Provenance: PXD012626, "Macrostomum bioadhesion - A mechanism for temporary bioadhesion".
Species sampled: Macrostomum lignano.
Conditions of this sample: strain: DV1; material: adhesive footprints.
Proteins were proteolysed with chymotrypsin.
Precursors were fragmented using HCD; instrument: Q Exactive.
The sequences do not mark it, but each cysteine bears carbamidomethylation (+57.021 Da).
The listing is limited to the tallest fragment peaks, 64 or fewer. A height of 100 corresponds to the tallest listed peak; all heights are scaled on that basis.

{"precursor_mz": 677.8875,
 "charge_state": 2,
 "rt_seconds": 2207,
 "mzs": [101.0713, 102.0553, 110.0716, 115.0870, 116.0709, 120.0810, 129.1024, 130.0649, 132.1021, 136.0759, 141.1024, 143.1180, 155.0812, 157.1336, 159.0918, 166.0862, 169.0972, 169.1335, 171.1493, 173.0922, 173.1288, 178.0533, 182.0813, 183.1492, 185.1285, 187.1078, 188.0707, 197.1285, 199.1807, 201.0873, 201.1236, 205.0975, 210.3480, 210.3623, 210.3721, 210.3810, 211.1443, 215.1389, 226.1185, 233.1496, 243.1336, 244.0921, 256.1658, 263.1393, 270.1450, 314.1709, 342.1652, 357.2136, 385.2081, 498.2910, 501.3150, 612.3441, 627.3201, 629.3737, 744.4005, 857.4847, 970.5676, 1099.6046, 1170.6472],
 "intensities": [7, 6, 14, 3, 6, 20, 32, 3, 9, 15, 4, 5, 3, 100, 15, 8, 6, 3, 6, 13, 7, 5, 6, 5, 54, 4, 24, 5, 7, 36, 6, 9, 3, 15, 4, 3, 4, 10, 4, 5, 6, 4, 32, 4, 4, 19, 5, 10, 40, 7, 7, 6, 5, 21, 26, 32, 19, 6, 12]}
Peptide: AIAEIIDQNRVL
Posterior probability: 0.99
PTMs: none | Formula: C59H103N17O19 | Calculated monoisotopic mass: 1353.7616 Da | Backbone bonds with an ion: 8 of 11 | Precursor neutral mass: 1353.760 Da | Peptide ends: one end was not made by the enzyme | Residues whose order the peaks leave open: A1-I2, N9-V11
Interpreted peaks: a2 157.1336; b2 185.1285; b4 385.2081; int. AE 201.0873; b3 256.1658; y7 857.4847; y6 744.4005; y5 629.3737; y8 970.5676; int. IAE 314.1709; int. AE-CO 173.0922; y10 1170.6472; a4 357.2136; int. EI-CO 215.1389; y1 132.1021; b5 498.2910; Imm-Q 101.0713; y4 501.3150; Imm-E 102.0553; int. EI 243.1336; y9 1099.6046; b11++ 612.3441; int. DQ 244.0921